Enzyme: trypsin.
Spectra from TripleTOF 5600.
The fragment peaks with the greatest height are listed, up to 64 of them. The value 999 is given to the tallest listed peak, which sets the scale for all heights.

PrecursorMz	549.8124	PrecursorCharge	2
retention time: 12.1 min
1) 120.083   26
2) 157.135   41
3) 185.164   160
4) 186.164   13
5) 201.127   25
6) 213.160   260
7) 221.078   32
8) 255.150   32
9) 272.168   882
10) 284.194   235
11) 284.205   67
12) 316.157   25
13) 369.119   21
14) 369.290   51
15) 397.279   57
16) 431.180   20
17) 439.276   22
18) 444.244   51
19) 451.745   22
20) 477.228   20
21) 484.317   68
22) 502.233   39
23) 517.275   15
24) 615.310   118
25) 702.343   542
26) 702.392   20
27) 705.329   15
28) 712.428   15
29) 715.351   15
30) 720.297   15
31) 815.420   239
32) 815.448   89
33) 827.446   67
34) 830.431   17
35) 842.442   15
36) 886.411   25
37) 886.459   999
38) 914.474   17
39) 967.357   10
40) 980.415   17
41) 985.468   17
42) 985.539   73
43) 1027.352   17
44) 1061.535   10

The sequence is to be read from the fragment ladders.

Converting the precursor at m/z 549.8124 (2+) to neutral mass gives 1097.610 Da.

y ions: C-terminus first, starting mass water plus a proton (19.018):
y2 272.168: +253.150 = a gap that may be P + R (this step gives no order)
y4 502.233: +230.065 = a mass that would fit D + D
y5 615.310: +113.077 = L/I
y6 702.343: +87.033 = S
y7 815.420: +113.077 = L/I
y8 886.459: +71.039 = A
y9 985.539: +99.080 = V
Final y -> MH+: 113.08 = L/I

b series, reading in from the N-terminus, initial value a proton (1.007):
b2 213.160: +212.153 = a gap that may be L/I + V (this step gives no order)
b3 284.194: +71.034 = A
b4 397.279: +113.085 = L/I
b5 484.317: +87.038 = S
b7 712.428: +228.111 = a gap that may be D + L/I, or E + V, or M + P (this step gives no order)
b8 827.446: +115.018 = D
The gap from the last b ion to the whole peptide (MH+, less water) is 253.16, which corresponds to a gap that may be P + R (this step gives no order)

Joining the ladders at b 712.428 and y 502.233: 115.04 = D

So far the sequence reads LVALSLDD<253.150>, with masses in place of the unread parts. I and L are not distinguished.

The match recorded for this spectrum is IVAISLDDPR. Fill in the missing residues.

- PR: calculated 253.154, observed 253.150
The whole peptide comes to 1097.608 Da, against 1097.610 measured.

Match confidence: 99%
Assigned peaks: 886.46 (y8); 272.17 (y2); 702.34 (y6); 213.16 (b2); 815.42 (y7); 284.19 (b3); 185.16 (a2); 615.31 (y5); 985.54 (y9); 484.32 (b5); 827.45 (b8); 397.28 (b4); 502.23 (y4); 255.15 (y2-17); 431.18 (int(SLDD)); 712.43 (b7)